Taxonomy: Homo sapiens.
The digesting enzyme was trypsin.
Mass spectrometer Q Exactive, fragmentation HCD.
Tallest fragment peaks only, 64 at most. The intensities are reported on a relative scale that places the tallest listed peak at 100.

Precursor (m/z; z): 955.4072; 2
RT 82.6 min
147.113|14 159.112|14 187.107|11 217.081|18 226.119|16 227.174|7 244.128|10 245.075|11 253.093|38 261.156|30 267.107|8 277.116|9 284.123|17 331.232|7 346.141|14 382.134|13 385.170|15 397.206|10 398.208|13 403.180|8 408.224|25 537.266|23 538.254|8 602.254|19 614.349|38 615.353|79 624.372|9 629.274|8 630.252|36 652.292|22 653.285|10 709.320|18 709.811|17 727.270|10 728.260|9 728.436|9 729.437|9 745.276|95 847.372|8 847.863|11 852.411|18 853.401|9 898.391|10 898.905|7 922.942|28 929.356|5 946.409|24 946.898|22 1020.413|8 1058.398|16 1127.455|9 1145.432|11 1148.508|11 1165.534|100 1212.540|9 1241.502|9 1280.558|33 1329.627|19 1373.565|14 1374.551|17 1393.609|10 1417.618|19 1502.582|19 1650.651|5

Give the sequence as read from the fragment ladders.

The neutral mass is 1908.800 Da for the 2+ precursor at m/z 955.4072.

From the C-terminus, the y series, with water plus one proton (19.018) as its origin:
y1 147.113: +128.095 = K
y2 261.156: +114.043 = N
y3 408.224: +147.068 = F
y4 537.266: +129.042 = E
y5 652.292: +115.026 = D
y7 852.411: +200.119 = a mass that would fit L/I + S, or T + V
y 1165.534: +313.123 = residues not identified by this step
y 1280.558: +115.024 = D
y 1417.618: +137.060 = H
The whole peptide (MH+) lies 492.19 above the last y ion, matching residues not identified by this step

From a start of one proton (1.007), the b ions read from the N-terminal end:
b2 217.081: +216.074 = a mass that would fit D + T, or E + S
b 630.252: +413.171 = residues not identified by this step
b 745.276: +115.024 = D
b 929.356: +184.080 = a mass that would fit P + S
b 1058.398: +129.042 = E
b 1145.432: +87.034 = S
b 1502.582: +357.150 = residues not identified by this step
Step from the last b ion to MH+ less water: 389.21 = residues not identified by this step

From b 217.081, y 1417.618 and the neutral mass: 276.12 = a mass that would fit E + F
From b 1145.432, y 652.292 and the neutral mass: 113.09 = L/I

Sequence with mass gaps: [216.074 Da][276.12 Da]HD[184.080 Da]ESLDEFNK. Mass does not tell L from I, so L stands for either.

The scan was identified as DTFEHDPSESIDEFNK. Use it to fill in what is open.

DT weighs 216.075, for the gap of 216.074.
FE weighs 276.111, for the gap of 276.12.
PS weighs 184.085, for the gap of 184.080.
Total: 1908.801 Da calculated, 1908.800 Da from the precursor.

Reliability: 0.99
Fragment matches:
y1	147.113
b2	217.081
y2-NH3	244.128
internal DE	245.075
internal HD	253.093
y2	261.156
internal EH	267.107
internal FE	277.116
b3-H2O	346.141
internal EHD	382.134
y3	408.224
y4	537.266
a5	602.254
internal PSESID	629.274
b5	630.252
y5	652.292
y12++	709.320
b6-H2O	727.270
b6	745.276
y14++	847.372
y7	852.411
b8	929.356
parent-H2O++	946.409
parent-NH3++	946.898
b9	1058.398
b10	1145.432
y10-NH3	1148.508
y10	1165.534
y11	1280.558
b12	1373.565
y12	1417.618
b13	1502.582